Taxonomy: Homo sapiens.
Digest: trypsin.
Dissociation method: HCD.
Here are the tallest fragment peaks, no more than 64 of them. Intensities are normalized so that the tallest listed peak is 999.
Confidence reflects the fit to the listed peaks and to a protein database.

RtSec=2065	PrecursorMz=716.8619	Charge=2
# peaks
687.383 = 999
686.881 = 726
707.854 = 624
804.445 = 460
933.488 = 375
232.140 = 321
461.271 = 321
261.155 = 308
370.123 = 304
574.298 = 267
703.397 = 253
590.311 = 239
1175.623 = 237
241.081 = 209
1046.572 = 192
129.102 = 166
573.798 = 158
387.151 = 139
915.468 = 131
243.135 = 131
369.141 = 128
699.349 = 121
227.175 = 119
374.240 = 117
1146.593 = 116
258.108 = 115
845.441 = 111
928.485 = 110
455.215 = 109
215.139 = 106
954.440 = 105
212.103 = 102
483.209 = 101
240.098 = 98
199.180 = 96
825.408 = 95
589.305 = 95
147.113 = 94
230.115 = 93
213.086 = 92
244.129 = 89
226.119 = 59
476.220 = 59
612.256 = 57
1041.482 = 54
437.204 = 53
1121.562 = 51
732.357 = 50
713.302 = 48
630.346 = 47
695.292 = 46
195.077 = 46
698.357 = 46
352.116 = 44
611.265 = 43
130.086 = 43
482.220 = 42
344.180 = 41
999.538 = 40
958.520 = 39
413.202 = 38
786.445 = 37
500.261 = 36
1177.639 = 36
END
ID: QEELETLQ[Deamidated]SINK (99%)
Chemical formula: C60H101N15O25
Monoisotopic mass: 1431.7093 Da
Mass error: -0.0 ppm
Intensity explained: 54%
Backbone bonds with an ion: 10 of 11
Protein match: Calcium-binding and coiled-coil domain-containing protein 2 (CALCOCO2, Q13137)
Protein positions: 181-192
Species: Homo sapiens
Fragment matches:
ion	m/z
y(1)-18	129.10
y(1)-17	130.09
y(1)	147.11
internal TL	215.14
a(2)	230.12
b(2)-18	240.10
b(2)-17	241.08
internal EL	243.14
y(2)-17	244.13
b(2)	258.11
y(2)	261.16
internal LET	344.18
b(3)-18	369.14
b(3)-17	370.12
y(3)	374.24
b(3)	387.15
y(4)	461.27
b(4)-18	482.22
b(4)-17	483.21
y(5)	590.31
b(5)-18	611.27
b(5)-17	612.26
y(6)	703.40
precursor-18^2+	707.85
b(6)-17	713.30
y(7)	804.45
y(8)	933.49
b(8)-18	954.44
b(9)-18	1041.48
y(9)	1046.57
y(10)	1175.62